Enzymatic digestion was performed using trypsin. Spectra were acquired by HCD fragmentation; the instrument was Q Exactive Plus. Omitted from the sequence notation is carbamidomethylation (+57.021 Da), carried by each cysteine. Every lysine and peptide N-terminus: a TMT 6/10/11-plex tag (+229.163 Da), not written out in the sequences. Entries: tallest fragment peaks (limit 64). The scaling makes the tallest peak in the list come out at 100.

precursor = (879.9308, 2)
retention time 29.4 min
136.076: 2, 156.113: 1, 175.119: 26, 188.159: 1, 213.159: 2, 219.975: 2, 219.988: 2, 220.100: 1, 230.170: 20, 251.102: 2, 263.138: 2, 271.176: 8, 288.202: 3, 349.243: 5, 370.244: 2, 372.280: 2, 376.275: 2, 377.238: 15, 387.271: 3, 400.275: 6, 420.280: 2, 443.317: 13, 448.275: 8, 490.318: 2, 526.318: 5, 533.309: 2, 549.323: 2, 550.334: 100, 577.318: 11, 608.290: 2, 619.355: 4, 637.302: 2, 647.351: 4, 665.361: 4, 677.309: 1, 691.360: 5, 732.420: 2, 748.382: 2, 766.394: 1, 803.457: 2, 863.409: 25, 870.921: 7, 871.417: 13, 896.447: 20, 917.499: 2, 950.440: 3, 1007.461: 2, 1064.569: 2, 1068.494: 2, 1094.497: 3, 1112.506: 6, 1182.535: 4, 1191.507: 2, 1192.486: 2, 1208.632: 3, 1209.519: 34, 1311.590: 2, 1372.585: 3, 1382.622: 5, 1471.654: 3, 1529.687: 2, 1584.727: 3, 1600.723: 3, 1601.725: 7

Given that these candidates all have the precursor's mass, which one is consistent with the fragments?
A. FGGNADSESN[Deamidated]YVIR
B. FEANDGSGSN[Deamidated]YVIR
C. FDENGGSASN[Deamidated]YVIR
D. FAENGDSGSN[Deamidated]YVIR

Pick D, FAENGDSGSN[Deamidated]YVIR. Matched ions (b and y): 13 for A, 20 for B, 13 for C and 23 for D.

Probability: 99%
Matched peaks:
| m/z | ion |
|---|---|
| 136.076 | imm(Y) |
| 175.119 | y1 |
| 213.159 | internal VI |
| 230.170 | whole tag |
| 263.138 | internal YV |
| 271.176 | y2-NH3 |
| 288.202 | y2 |
| 349.243 | a1 |
| 370.244 | y3-NH3 |
| 377.238 | b1 |
| 387.271 | y3 |
| 420.280 | a2 |
| 448.275 | b2 |
| 533.309 | y4-NH3 |
| 549.323 | a3 |
| 550.334 | y4 |
| 577.318 | b3 |
| 665.361 | y5 |
| 691.360 | b4 |
| 748.382 | b5 |
| 863.409 | b6 |
| 870.921 | prec-H2O++ |
| 871.417 | prec-NH3++ |
| 896.447 | y8 |
| 950.440 | b7 |
| 1007.461 | b8 |
| 1068.494 | y10 |
| 1094.497 | b9 |
| 1182.535 | y11 |
| 1191.507 | b10-H2O |
| 1192.486 | b10-NH3 |
| 1209.519 | b10 |
| 1311.590 | y12 |
| 1372.585 | b11 |
| 1382.622 | y13 |
| 1471.654 | b12 |
| 1584.727 | b13 |